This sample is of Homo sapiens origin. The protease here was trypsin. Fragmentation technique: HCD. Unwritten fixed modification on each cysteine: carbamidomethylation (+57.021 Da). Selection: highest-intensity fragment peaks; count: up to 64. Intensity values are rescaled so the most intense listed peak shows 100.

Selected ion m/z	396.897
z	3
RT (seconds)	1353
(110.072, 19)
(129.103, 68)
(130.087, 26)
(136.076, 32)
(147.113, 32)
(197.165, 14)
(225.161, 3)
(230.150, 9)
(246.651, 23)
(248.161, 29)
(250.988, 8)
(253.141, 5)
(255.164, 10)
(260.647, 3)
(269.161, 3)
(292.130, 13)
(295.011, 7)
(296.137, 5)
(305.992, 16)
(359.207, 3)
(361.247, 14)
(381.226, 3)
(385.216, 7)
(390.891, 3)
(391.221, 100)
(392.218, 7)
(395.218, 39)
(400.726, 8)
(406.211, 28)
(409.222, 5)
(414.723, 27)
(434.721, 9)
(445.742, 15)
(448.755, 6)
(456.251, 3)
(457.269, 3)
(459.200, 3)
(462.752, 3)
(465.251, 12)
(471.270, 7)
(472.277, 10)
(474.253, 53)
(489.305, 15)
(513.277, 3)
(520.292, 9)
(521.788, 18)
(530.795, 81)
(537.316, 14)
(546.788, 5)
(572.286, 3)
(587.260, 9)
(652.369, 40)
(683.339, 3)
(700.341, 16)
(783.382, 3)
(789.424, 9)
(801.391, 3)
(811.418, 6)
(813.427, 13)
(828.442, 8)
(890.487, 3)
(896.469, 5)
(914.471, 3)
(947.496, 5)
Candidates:
  KLGTHYQITK - 0.99
Formula: C54H89N15O15; Monoisotopic mass: 1187.6663 Da; Cleavages seen: 9 of 9; From protein: Protein O-glucosyltransferase 1 (POGLUT1, Q8NBL1); Residues: 84-93; Taxon: Homo sapiens; Stretches of unproven order: none
Fragment matches:
ion	m/z
y1	147.113
y2	248.161
y3	361.247
y4	489.305
y5	652.369
y6	789.424
y6++	395.218
y7++	445.742
y8	947.496
y8++	474.253
y9++	530.795
b5	537.316
b5++	269.161
b7	828.442
b7++	414.723
b8++	471.270
b9++	521.788
y1-H2O	129.103
y1-NH3	130.087
y2-H2O	230.150
y4-NH3	472.277
y8-H2O++	465.251
b2-NH3	225.161
b5-NH3	520.292
b5-NH3++	260.647
b7-NH3	811.418
b7-NH3++	406.211
b8-NH3++	462.752
b9-NH3++	513.277
precursor-H2O+++	390.891
precursor-NH3+++	391.221
int. YQ	292.130
int. GTH	296.137
int. LGTH	409.222
int. GTHY	459.200
immonium H	110.072
immonium Y	136.076